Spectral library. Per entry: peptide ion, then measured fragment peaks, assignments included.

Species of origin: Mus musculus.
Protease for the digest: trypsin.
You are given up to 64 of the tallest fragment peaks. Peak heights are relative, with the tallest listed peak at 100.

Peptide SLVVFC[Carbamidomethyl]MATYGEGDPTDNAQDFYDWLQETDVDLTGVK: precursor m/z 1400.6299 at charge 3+
120.081|21 [imm(F)]
126.055|26
129.102|15 [y1-H2O]
130.086|21 [y1-NH3]
136.076|20 [imm(Y)]
138.055|100
147.113|36 [y1]
159.092|41 [imm(W)]
168.065|48
173.128|24 [a2]
186.076|14
201.123|55 [b2]
204.086|79
242.149|15 [int. LQ]
244.093|13 [int. QD]
274.090|13
290.086|17
300.192|90 [b3]
302.113|31 [int. DW]
303.203|56 [y3]
308.102|17
363.116|14 [int. C[Carbamidomethyl]MA]
366.141|51
381.251|13 [b4-H2O]
399.260|28 [b4]
404.251|78 [y4]
426.163|13 [int. DFY]
428.177|14 [int. PTDN]
429.172|18 [int. DNAQ]
439.147|13 [int. FC[Carbamidomethyl]M]
499.215|14 [int. PTDNA]
517.333|62 [y5]
609.249|16
632.361|80 [y6]
671.256|14
725.269|14
731.432|46 [y7]
742.300|37
791.361|25
837.400|20 [b7]
846.456|55 [y8]
855.330|13
890.424|15 [b8-H2O]
908.431|18 [b8]
947.508|86 [y9]
985.382|13
991.473|28 [b9-H2O]
1009.485|20 [b9]
1058.528|17 [y10-H2O]
1076.543|98 [y10]
1100.428|13
1154.535|21 [b10-H2O]
1167.465|21
1186.587|15 [y11-H2O]
1187.572|58 [y11-NH3]
1188.590|26
1204.608|91 [y11]
1317.695|79 [y12]
1319.673|23
1336.096|16
1461.734|13
1503.769|34 [y13]
1618.794|41 [y14]
1781.854|19 [y15]
Posterior probability: 0.99

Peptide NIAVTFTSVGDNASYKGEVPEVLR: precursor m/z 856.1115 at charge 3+
110.072|7
120.081|16 [imm(F)]
129.102|14
136.076|12 [imm(Y)]
141.102|6
143.118|5 [int. AV-CO]
147.112|6
155.081|5
155.117|9
169.097|6
171.112|7 [int. AV]
175.119|17 [y1]
183.113|21
200.139|91 [a2]
201.123|9
221.128|7 [int. TF-CO]
228.134|71 [b2]
249.123|7 [int. TF]
254.149|12
272.160|8
299.171|62 [b3]
315.111|13
398.240|11 [b4]
496.250|5
501.187|8
597.297|9
613.366|37 [y5]
614.272|7
644.273|5
685.312|8
712.444|14
721.319|100
731.387|11 [y13++]
756.838|24
757.327|20
817.413|21 [y15++]
828.364|39
866.944|13 [y16++]
898.497|26 [y8]
910.459|19 [y17++]
933.447|5
941.450|28
960.985|29 [y18++]
1026.601|12 [y9]
1027.590|6
1034.521|28 [y19++]
1076.040|6 [y20-H2O++]
1085.041|41 [y20++]
1125.569|5 [y21-H2O++]
1127.529|23
1134.578|15 [y21++]
1141.558|18
1161.592|5 [y22-NH3++]
1170.101|22 [y22++]
1171.071|8
1189.641|8
1276.684|13 [y11]
1287.569|9
1344.585|14
1347.713|6 [y12]
1441.628|26
1461.760|8 [y13]
1633.822|15 [y15]
1634.803|9
Posterior probability: 0.99

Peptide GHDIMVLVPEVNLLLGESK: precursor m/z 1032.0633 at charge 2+
110.072|13 [imm(H)]
120.081|10
127.087|5
129.102|9 [y1-H2O]
136.075|12
138.055|7
147.113|5 [y1]
155.081|5
167.094|10 [a2]
175.120|8
178.061|9
195.087|41 [b2]
227.102|7 [int. PE]
234.145|9 [y2]
253.092|5 [int. HD]
292.103|13 [b3-H2O]
310.114|84 [b3]
326.171|12 [int. VPE]
341.217|6 [int. NLL]
360.161|7 [int. DIM]
395.204|17 [a4]
409.182|4
420.209|14 [y4]
423.198|51 [b4]
440.213|8 [int. PEVN]
459.227|5 [int. DIMV]
478.240|11
522.267|10
526.243|8 [a5]
533.292|19 [y5]
540.222|10
553.295|13 [int. PEVNL]
554.234|40 [b5]
618.267|5
625.310|13 [a6]
638.383|5
646.376|16 [y6]
649.357|6
652.365|5
653.306|59 [b6]
666.379|15 [int. PEVNLL]
738.393|10 [a7]
748.392|5
752.372|11
759.467|5 [y7]
762.441|4
766.389|49 [b7]
779.467|7
837.469|9 [a8]
865.457|38 [b8]
873.505|9 [y8]
878.528|4
965.527|5
972.570|6 [y9]
1149.692|5
1180.655|6 [y11-H2O]
1198.666|100 [y11]
1297.739|24 [y12]
1410.817|20 [y13]
1411.818|22 [y13 13C]
1509.887|11 [y14]
1510.885|12 [y14 13C]
1640.915|7 [y15]
1641.936|10
Posterior probability: 0.99

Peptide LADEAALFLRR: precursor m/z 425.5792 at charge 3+
102.055|5 [imm(E)]
110.071|10
112.087|7 [imm(R-NH3)]
120.081|52 [imm(F)]
127.087|82
129.102|24
130.086|5
132.081|9
136.076|16
147.112|9
157.133|58 [a2]
159.076|5 [int. AD-CO]
159.091|6
175.119|52 [y1]
177.102|13
185.128|23 [b2]
187.071|11 [int. AD]
199.179|5
217.081|9 [int. DE-CO]
231.112|6
233.165|8
245.076|19 [int. DE]
246.179|4
274.187|5
288.135|7
288.202|6
295.177|4
295.679|7
296.188|4 [y4++]
316.114|20 [int. ADE]
387.151|11 [int. ADEA]
388.250|8 [y6++]
421.256|7
423.768|29 [y7++]
427.275|7 [y3-NH3]
474.765|5
478.727|5
479.286|11 [y8-H2O++]
480.281|10
488.290|62 [y8++]
493.293|5
536.281|6
537.292|6 [y9-NH3++]
538.271|4
545.803|82 [y9++]
556.296|6
560.777|5
574.344|17 [y4-NH3]
581.321|100 [y10++]
589.340|7
590.348|11
591.364|6
650.324|6
687.429|13 [y5-NH3]
704.457|5 [y5]
718.331|6
719.334|9
758.466|12 [y6-NH3]
775.488|4 [y6]
829.507|9 [y7-NH3]
831.412|5
832.416|10
833.418|10
934.500|5
Posterior probability: 0.99